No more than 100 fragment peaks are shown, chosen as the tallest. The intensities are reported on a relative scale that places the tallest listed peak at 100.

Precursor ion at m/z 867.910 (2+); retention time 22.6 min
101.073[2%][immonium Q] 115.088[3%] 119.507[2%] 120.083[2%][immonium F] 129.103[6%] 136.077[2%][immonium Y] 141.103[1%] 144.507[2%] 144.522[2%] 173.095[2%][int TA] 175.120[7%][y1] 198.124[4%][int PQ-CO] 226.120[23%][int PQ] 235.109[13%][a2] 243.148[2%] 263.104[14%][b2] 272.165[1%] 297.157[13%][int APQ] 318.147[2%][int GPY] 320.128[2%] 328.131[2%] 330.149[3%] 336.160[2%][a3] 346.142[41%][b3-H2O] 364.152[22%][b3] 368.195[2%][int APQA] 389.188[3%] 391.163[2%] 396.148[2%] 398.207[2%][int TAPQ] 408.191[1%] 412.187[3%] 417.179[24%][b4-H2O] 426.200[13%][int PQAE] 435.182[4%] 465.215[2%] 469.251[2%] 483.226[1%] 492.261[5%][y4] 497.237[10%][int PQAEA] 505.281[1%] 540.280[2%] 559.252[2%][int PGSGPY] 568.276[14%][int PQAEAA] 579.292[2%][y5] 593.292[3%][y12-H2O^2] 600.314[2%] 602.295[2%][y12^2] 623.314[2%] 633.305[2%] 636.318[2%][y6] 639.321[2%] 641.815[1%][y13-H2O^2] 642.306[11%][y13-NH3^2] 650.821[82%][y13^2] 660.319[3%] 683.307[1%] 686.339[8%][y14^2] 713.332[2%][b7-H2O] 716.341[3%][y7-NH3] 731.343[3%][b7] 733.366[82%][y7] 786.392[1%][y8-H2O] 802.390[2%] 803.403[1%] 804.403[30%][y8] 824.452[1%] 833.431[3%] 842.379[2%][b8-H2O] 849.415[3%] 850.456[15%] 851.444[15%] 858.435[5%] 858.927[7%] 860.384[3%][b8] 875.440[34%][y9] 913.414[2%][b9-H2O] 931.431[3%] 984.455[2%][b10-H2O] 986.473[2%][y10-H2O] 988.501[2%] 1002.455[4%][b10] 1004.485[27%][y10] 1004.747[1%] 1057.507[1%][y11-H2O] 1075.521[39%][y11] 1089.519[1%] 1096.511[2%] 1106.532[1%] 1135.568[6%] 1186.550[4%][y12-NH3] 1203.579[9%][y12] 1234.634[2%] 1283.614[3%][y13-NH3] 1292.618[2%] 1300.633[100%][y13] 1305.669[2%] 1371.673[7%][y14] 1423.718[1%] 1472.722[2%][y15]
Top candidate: DFTAPQAEAAPGSGPYR
Match probability: 99%
Runners-up: -
Mods: none
Share of listed intensity explained: 83%
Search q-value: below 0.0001
From protein: ABC transporter, periplasmic substrate-binding protein (DVU_2384, Q729G7)
Position in protein: 213-229

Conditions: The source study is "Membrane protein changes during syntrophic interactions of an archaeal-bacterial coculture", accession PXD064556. The study covers Nitratidesulfovibrio vulgaris str. Hildenborough and Methanococcus maripaludis S2. Sample details: material: whole cells; medium: CCMA medium, anaerobic, 37 °C; time: stationary phase. The protein sample was treated with trypsin for digestion. The spectra come from Orbitrap Exploris 480, and fragmentation was by HCD.